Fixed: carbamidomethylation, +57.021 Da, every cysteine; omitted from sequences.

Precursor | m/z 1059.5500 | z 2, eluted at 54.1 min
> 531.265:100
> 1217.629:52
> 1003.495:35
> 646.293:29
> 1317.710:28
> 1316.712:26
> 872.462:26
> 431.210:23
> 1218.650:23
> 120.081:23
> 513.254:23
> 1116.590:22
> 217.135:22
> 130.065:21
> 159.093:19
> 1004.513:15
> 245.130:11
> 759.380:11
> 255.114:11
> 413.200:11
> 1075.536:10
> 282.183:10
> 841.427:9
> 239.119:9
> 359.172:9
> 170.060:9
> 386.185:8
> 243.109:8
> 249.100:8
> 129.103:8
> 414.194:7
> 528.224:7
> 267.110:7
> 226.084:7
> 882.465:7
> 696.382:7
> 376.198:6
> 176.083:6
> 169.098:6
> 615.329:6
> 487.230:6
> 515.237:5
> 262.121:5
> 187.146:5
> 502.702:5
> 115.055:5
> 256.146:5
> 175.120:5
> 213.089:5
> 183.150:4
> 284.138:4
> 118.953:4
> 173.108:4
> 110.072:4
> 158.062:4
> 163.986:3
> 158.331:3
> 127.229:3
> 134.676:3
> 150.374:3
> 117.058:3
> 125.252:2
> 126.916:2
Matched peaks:
120.081: immonium F
159.093: immonium W
175.120: y1
217.135: internal PF-CO
243.109: internal NQ
245.130: internal PF
256.146: a2
262.121: internal FN
284.138: b2
359.172: internal PFN
386.185: y3-NH3
413.200: b3-H2O
431.210: b3
487.230: internal PFNQ
513.254: y4-H2O
528.224: b4-NH3
531.265: y4
615.329: internal PFNQK
646.293: y5
759.380: y6
872.462: y7
882.465: b7-H2O
1003.495: y8
1116.590: y9
1217.629: y10
1316.712: y11
1317.710: y11 isotope
Best candidate: WPFNQKVTLMLLDQNNR with an M+1 precursor
Estimated probability: 0.60
Could also be: WPFNQ(deam)KVTLMLLDQNNR (confidence 0.20); WPFN(deam)QKVTLMLLDQNNR (confidence 0.10)
Measured neutral mass: 2117.085 Da (M+1 peak)

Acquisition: The specimen is from Homo sapiens. Proteins were cut into peptides with trypsin. Frag. method: HCD.